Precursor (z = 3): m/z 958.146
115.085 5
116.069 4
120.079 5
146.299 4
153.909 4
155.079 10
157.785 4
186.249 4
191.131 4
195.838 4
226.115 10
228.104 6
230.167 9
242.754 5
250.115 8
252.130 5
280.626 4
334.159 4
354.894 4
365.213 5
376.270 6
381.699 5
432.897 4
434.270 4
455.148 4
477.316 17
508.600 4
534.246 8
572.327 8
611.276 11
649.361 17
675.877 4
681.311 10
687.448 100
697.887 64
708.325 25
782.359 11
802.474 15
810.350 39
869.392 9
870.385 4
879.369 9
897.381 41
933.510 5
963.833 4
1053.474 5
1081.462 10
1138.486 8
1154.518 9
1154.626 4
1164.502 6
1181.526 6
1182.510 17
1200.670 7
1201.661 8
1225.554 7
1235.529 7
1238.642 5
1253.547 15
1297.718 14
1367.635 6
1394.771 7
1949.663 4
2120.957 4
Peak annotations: 376.27 -> y_1 +K[+229.1629]; 477.32 -> y_2 +T; 687.45 -> y_4 +PL; 802.47 -> y_5 +D; 933.51 -> y_6 +M; 572.33 -> y_8 2+ +PL; 1200.67 -> y_9 +G; 1297.72 -> y_10 +P; 649.36 -> y_10 2+; 1394.77 -> y_11 +P; 697.89 -> y_11 2+; 534.25 -> b_3 +[+229.1629]-GC[+57.0215]S; 681.31 -> b_4 +F; 810.35 -> b_5 +E; 897.38 -> b_6 +S; 1081.46 -> b_8 +PS; 1182.51 -> b_9 +T; 1253.55 -> b_10 +A; 879.37 -> b_6-H2O; 1164.50 -> b_9-H2O; 1235.53 -> b_10-H2O; 782.36 -> a_5; 869.39 -> a_6; 1053.47 -> a_8; 1154.52 -> a_9; 1225.55 -> a_10; 155.08 -> internal-PG; 226.12 -> internal-PQ; 252.13 -> internal-PPG; 365.21 -> internal-PGPL; 611.28 -> internal-PGPLMD; 120.08 -> imm F; 230.17 -> cleaved tag
Rank 1: [+229.1629]-GC[+57.0215]SFESPSTAPQPPGPLMDPLTK[+229.1629] (99%)
Modifications: a TMT 6/10/11-plex tag on the N-terminus, carbamidomethylation on C2 and a TMT 6/10/11-plex tag on K23 | Calculated mass: 2871.4552 Da | Protein match: GTPase activating RANGAP domain-like 3 (Garnl3, A2AUQ6) | Position in protein: 24-46 | Organism: Mus musculus | Stretches of unproven order: G1-S3, P7-S8, P11-Q12, P16-L17, P20-L21

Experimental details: The specimen is from Mus musculus. Digestion protease: trypsin. Measured on Orbitrap Exploris 240 (HCD).